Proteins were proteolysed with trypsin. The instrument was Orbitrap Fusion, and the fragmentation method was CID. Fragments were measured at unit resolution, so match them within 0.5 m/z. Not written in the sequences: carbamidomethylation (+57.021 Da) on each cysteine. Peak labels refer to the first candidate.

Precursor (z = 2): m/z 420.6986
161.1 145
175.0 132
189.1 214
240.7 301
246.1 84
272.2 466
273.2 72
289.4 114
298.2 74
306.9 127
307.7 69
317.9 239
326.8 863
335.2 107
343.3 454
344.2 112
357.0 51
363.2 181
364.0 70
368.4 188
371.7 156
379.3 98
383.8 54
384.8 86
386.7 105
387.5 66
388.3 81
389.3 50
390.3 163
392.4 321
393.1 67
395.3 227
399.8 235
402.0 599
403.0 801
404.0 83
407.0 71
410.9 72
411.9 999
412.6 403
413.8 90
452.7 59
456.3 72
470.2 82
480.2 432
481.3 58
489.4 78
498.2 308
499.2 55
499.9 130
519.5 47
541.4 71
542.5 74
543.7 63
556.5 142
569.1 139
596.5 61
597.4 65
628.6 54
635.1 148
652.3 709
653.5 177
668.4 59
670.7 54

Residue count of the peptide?
Residue count: 8.

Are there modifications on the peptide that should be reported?
No modification to report.

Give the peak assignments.
  175.0 y1 +R
  272.2 y2 +P
  343.3 y3 +A
  480.2 y4 +H
  240.7 y4++
  298.2 y5++ +D
  652.3 y6 +G
  326.8 y6++
  392.4 y7++ +M
  189.1 b2 +GM
  246.1 b3 +G
  498.2 b5 +DH
  569.1 b6 +A
  161.1 a2
  411.9 prec-H2O++
  412.6 prec-NH3++
  481.3 y4 13C
  499.2 b5 13C

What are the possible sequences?
GMGDHAPR (99%)

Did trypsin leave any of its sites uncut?
The peptide contains none.

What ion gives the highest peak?
The signal at m/z 411.9 corresponds to prec-H2O++, namely the whole peptide after loss of water.

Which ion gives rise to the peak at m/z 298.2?
The ion observed at m/z 298.2 is y5++. It represents the last 5 residues (DHAPR), charge 2+.